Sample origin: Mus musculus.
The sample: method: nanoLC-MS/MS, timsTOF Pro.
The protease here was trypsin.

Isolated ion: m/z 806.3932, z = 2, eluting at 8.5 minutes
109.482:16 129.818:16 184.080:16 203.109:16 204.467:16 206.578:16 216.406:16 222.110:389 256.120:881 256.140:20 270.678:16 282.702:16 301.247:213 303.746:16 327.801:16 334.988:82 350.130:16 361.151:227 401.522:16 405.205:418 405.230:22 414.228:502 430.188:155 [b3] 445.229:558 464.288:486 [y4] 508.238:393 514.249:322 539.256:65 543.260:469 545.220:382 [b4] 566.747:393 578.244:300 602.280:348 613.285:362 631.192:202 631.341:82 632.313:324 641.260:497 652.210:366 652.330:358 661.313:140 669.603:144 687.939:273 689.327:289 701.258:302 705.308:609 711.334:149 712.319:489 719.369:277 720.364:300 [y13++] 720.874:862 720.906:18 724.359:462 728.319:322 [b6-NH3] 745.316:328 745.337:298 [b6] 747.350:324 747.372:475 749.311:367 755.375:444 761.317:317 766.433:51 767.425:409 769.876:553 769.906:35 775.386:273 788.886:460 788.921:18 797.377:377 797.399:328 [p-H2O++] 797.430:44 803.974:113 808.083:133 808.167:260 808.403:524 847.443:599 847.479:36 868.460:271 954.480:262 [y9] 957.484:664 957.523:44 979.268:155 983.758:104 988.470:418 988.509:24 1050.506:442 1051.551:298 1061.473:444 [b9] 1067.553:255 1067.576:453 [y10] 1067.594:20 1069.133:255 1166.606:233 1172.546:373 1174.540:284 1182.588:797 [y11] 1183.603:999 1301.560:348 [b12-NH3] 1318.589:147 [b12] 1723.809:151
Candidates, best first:
1. [Carbamidomethyl]-DKEDLSTTNSGLFK [55%]
2. D[Carbamidomethyl]KEDLSTTNSGLFK [25%]
3. something unlisted [20%]
The peaks do not settle the modification site.
Protein match: Calcium-binding and spermatid-specific protein 1 (Cabs1, Q8C633)
Residues: 367-380